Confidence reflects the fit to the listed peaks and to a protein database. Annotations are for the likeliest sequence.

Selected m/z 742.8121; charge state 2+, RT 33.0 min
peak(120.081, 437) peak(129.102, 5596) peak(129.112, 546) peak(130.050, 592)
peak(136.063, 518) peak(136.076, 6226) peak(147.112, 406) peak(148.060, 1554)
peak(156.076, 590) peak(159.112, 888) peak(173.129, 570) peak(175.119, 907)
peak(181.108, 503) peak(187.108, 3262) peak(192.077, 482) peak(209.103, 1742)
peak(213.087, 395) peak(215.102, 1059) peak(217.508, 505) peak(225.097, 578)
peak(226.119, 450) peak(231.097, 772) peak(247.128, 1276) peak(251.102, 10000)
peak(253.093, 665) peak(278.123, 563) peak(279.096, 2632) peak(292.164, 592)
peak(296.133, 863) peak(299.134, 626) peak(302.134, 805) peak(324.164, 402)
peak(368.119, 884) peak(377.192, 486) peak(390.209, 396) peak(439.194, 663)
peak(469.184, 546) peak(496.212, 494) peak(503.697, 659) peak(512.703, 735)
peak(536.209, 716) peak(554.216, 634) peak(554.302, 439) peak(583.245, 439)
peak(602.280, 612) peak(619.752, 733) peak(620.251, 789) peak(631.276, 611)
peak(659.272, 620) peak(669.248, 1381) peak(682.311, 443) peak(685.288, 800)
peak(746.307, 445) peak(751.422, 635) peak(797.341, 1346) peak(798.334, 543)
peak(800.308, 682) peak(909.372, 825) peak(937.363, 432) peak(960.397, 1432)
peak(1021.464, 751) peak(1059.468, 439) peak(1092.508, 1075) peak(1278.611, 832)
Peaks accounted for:
251.102 → a2
136.076 → imm(Y)
279.096 → b2
148.060 → y1
247.128 → y2
368.119 → int(DDH)
909.372 → a7
302.134 → int(SVD)
685.288 → b5
620.251 → b10^2 isotope
512.703 → b8^2
619.752 → b10^2
800.308 → b6
439.194 → int(DHSV)
503.697 → b8-18^2
130.050 → y1-18
469.184 → b7^2
496.212 → int(KDDH)
937.363 → b7
324.164 → int(HSV)
Rank 1: DYYKDDHSVDVE - 99%
Elemental formula: C64H89N15O26; Theoretical neutral mass: 1483.6103 Da; Precursor mass error: -0.5 ppm; Intensity explained: 46%; Bond coverage: 7 of 11; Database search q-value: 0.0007; Observed mass: 1483.610 Da; Peptide ends: one end was not made by the enzyme

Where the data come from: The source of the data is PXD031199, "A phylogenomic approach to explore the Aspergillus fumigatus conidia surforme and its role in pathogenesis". Conditions of this sample: material: conidial surface peptides (trypsin shaving); medium: potato dextrose agar. Protease used: trypsin. Spectra from Q Exactive HF.